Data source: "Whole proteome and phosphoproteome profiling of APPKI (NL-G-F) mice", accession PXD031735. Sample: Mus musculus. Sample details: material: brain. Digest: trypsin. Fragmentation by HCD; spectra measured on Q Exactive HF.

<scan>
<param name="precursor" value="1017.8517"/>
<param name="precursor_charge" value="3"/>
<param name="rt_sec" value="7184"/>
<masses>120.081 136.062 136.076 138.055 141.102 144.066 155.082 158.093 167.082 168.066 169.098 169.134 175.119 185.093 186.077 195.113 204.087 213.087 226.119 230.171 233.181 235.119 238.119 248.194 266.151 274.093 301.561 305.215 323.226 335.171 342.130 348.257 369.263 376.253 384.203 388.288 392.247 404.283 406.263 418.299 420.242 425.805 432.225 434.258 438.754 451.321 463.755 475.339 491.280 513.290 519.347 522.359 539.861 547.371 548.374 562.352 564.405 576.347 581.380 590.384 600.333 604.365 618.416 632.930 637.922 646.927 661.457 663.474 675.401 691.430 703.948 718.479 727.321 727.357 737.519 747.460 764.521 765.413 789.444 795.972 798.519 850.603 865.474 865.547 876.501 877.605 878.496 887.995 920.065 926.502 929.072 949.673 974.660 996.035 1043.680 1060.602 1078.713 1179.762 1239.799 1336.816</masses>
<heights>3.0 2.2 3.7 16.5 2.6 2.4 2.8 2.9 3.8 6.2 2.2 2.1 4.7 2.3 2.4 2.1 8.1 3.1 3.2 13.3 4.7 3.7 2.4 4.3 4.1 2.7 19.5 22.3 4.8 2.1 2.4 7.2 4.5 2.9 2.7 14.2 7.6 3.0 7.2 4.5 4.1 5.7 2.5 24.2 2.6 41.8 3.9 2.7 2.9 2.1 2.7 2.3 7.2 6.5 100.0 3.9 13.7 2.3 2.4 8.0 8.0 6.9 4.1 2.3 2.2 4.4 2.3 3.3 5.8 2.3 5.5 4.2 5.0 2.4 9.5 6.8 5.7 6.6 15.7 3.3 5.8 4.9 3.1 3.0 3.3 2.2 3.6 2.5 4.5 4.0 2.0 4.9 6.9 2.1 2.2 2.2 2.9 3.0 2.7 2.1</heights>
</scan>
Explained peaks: 451.32 is y1 +K[+304.2071]; 548.37 is y2 +P; 661.46 is y3 +I; 718.48 is y4 +G; 865.55 is y5 +F; 737.52 is b1 +[+304.2071]-K[+304.2071]; 369.26 is b1(2+); 850.60 is b2 +I; 425.81 is b2(2+); 949.67 is b3 +V; 475.34 is b3(2+); 1078.71 is b4 +E; 539.86 is b4(2+); 1179.76 is b5 +T; 590.38 is b5(2+); 646.93 is b6(2+) +I; 703.95 is b7(2+) +N; 747.46 is b8(2+) +S; 581.38 is b5-H2O(2+); 637.92 is b6-H2O(2+); 795.97 is b9-H2O(2+); 120.08 is immonium F; 305.22 is tag ion
Hits:
* [+304.2071]-K[+304.2071]IVETINSDS[+79.9663]DS[+79.9663]EFGIPK[+304.2071]: toss-up, 40%
* [+304.2071]-K[+304.2071]IVETINS[+79.9663]DS[+79.9663]DSEFGIPK[+304.2071]: long shot, 25%
* [+304.2071]-K[+304.2071]IVETINS[+79.9663]DSDS[+79.9663]EFGIPK[+304.2071]: long shot, 25%
Protein: DNA topoisomerase 2-beta (Top2b, Q64511)
Position in protein: 1502-1519
Protein's organism: Mus musculus